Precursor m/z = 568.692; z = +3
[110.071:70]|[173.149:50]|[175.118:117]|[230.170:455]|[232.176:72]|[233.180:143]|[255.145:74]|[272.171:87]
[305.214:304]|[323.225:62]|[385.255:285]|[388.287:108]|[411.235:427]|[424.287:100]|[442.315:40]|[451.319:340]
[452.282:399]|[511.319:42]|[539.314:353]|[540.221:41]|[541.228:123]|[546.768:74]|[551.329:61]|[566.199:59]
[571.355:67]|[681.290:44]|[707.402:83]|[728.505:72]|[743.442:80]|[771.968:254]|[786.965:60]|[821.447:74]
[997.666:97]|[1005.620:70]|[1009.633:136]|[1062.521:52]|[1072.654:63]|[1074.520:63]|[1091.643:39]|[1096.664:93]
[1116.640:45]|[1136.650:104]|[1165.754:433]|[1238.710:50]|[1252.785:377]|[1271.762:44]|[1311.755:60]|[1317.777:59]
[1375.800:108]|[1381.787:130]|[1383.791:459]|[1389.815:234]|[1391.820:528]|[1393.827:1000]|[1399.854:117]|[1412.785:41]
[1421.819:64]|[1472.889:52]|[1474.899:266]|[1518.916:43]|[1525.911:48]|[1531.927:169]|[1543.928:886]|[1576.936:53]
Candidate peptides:
1) [+304.2071]-FSPANK[+304.2071]K[+304.2071] - 95%
Explained intensity: 25%; Cleavages seen: 5 of 6; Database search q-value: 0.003; Neutral mass: 1703.054 Da
Assignments: 305.214 = tag ion; 424.287 = a1; 442.315 = y2 2+; 451.319 = y1; 452.282 = b1; 511.319 = a2; 539.314 = b2; 707.402 = b4; 821.447 = b5; 997.666 = y3; 1165.754 = y5; 1252.785 = y6

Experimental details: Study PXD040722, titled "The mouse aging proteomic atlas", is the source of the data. This one is from Mus musculus. Experimental condition: strain: C57BL/6J; genotype: wild type; mixed in run: ages 6, 15, 24 and 30 months. The enzyme used for digestion was trypsin. Measurements were performed with Orbitrap Fusion Lumos as the instrument.